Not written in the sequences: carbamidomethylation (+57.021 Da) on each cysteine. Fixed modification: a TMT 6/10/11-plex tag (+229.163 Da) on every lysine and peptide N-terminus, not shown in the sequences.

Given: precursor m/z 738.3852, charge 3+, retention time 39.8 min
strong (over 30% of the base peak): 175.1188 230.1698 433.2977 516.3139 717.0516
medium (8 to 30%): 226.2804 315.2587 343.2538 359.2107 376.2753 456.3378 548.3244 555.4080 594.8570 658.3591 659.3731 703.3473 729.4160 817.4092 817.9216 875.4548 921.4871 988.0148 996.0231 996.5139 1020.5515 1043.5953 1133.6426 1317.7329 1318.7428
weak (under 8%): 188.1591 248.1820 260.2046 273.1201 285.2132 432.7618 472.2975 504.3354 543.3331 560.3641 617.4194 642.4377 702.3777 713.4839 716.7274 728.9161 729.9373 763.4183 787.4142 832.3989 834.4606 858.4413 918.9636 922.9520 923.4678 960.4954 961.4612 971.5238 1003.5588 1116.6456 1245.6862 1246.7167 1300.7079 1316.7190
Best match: M(ox)SSSEEESKIDLLDR [probable]
Mass error: +1.8 ppm | Share of listed intensity explained: 26% | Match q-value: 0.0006 | Observed mass: 2212.134 Da | Stretches of unproven order: S3-E6, S8-D11, L12-D14
Peak assignments: 230.1698 = tag ion | 175.1188 = y1 | 516.3139 = y4 | 1317.7329 = y9 | 875.4548 = y13++ | 594.8570 = y8++ | 659.3731 = y9++ | 918.9636 = y14++ | 1300.7079 = y9-NH3 | 273.1201 = y2-NH3

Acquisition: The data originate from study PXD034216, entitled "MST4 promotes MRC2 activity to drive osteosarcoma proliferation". In terms of species, the sample is from Homo sapiens. Experimental condition: strain: SaOS-2; material: osteosarcoma cells; tmt mix: MST4 overexpression and empty vector control, three replicates each. Proteolytic enzyme: trypsin. Peptides were fragmented with HCD and the spectra were recorded on Orbitrap Fusion.